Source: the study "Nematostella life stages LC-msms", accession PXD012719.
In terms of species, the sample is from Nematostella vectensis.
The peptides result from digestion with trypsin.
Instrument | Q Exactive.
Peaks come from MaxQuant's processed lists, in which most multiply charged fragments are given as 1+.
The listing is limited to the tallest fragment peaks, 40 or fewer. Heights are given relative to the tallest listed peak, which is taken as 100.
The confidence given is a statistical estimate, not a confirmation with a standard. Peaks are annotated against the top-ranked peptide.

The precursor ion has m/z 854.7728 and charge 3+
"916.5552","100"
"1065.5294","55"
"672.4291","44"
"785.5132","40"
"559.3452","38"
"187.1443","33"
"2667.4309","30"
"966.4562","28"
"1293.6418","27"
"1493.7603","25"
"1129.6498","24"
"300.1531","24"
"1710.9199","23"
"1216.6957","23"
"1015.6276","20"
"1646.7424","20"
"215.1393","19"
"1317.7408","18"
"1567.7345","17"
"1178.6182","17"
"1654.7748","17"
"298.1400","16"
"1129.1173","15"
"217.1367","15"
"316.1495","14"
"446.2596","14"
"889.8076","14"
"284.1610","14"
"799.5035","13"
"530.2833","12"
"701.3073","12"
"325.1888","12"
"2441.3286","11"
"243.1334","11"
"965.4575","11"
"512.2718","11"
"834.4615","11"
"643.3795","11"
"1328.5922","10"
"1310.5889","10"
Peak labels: y3++ 187.1443, int(IT) 215.1393, int(EL) 243.1334, int(IGE) 300.1531, b4-H2O+ 325.1888, y5+ 559.3452, y6+ 672.4291, b7+ 701.3073, y7+ 785.5132, y8+ 916.5552, y9+ 1015.6276, y11+ 1216.6957, y12+ 1317.7408, b14-H2O+ 1328.5922, b17+ 1646.7424
Call: VATAQDDITGDGTTSNVMIIGELLK - very likely, 90%
PTMs: none; Calculated mass: 2561.2894 Da; Precursor mass error: +2.8 ppm; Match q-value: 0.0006; Species: Nematostella vectensis; Residues whose order the peaks leave open: V1-D7, I8-T13, S15-N16, G21-E22, L23-K25